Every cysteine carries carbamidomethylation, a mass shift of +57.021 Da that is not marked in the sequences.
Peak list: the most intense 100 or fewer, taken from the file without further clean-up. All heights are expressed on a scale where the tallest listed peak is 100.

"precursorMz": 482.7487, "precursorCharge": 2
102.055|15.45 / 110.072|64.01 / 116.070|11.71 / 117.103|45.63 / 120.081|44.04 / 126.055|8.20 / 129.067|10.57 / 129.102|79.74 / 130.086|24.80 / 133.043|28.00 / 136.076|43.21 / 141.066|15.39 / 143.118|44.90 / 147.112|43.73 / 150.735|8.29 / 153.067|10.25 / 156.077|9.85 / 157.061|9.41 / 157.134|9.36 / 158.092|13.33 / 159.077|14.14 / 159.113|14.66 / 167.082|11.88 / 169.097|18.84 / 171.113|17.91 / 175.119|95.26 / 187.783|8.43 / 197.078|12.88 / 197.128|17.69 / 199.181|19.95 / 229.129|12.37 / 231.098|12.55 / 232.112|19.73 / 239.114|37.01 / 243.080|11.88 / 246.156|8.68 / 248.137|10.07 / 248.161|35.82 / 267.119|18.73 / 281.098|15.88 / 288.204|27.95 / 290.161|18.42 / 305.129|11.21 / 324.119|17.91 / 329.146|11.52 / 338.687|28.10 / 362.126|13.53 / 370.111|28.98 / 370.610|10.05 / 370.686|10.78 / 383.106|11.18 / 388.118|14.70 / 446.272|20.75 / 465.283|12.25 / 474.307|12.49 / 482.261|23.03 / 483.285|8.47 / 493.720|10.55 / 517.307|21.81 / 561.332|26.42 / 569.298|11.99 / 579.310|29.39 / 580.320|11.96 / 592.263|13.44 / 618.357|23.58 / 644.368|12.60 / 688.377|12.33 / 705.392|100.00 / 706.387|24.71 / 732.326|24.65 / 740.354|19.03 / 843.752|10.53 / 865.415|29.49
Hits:
#1 VCSTASIAR (very strong)
Modifications: only the fixed ones | Molecular formula: C38H69N13O14S | Calculated monoisotopic mass: 963.4808 Da | Bonds covered: 7 of 8 | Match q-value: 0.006 | Precursor neutral mass: 963.483 Da | Residues the ladder does not order: S6-I7
Peak labels:
- 175.119: y1
- 246.156: y2
- 446.272: y4
- 517.307: y5
- 618.357: y6
- 705.392: y7
- 865.415: y8
- 158.092: y1-NH3
- 229.129: y2-NH3
- 232.112: a2
- 133.043: Imm-C(cam)

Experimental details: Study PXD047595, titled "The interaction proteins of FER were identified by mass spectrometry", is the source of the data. The sample derives from Arabidopsis thaliana. The sample: genotype: FER-GFP transgenic; treatment: FER-GFP pull-down. Proteins were cut into peptides with trypsin. The spectra come from Q Exactive Plus, and fragmentation was by HCD.